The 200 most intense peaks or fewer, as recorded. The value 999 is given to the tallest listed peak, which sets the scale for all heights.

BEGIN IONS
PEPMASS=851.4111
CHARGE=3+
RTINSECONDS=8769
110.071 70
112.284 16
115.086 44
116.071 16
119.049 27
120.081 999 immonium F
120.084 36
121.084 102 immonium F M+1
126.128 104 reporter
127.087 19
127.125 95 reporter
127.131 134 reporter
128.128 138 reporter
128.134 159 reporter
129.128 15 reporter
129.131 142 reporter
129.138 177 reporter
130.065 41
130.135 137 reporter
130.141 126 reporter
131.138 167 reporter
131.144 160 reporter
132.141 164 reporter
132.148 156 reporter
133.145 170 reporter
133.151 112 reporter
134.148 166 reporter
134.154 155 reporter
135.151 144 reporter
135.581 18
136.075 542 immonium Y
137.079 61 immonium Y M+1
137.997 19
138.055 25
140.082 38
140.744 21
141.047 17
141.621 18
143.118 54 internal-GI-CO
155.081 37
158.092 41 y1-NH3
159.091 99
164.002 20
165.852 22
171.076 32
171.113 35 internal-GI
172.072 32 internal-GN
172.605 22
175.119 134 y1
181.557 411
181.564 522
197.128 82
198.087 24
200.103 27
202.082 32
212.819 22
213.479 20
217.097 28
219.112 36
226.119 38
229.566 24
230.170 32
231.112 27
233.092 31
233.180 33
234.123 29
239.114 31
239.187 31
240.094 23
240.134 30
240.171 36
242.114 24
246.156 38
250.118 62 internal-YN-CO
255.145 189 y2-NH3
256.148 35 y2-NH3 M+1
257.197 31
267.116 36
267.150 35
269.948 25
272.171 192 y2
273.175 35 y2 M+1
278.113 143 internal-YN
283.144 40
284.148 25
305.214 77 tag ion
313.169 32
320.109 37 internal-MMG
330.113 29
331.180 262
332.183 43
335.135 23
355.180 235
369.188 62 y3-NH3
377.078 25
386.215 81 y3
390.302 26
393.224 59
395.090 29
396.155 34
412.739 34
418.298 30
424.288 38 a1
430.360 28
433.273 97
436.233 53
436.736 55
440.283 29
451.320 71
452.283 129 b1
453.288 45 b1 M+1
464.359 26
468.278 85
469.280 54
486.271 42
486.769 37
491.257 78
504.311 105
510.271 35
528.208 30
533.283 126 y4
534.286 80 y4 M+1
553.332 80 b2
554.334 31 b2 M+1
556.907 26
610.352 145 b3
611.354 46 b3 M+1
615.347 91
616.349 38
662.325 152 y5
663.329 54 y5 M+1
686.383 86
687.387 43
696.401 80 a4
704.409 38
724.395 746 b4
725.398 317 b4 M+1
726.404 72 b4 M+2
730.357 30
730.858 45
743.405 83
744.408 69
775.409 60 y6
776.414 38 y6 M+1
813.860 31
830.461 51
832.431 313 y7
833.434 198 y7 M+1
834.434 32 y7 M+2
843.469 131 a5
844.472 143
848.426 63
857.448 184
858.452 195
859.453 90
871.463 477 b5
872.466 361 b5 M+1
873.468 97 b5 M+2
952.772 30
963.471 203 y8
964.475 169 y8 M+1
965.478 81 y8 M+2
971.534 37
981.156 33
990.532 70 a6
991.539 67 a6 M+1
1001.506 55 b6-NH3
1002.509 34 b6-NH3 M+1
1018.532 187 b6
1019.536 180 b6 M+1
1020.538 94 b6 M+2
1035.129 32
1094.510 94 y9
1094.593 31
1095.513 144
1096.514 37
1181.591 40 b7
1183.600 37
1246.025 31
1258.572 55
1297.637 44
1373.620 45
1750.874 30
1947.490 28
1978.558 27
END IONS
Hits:
1. (tmtpro)-FTGNFFYNYMMGIEFNPR [very high, 99%]
PTMs: a TMTpro tag on the N-terminus
Calculated monoisotopic mass: 2551.1989 Da
Share of listed intensity explained: 64%
Bonds covered: 16 of 17
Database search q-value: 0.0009
Observed mass: 2551.211 Da
Stretches of unproven order: N8-Y9

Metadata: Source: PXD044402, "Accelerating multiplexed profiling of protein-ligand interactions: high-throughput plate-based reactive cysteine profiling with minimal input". The sample was obtained from Homo sapiens. Conditions of this sample: strain: HEK293T; material: cell lysate; extract: DBIA-labelled cysteine peptides, streptavidin enrichment. Enzyme: trypsin. MS instrument: Orbitrap Eclipse | fragmentation: HCD.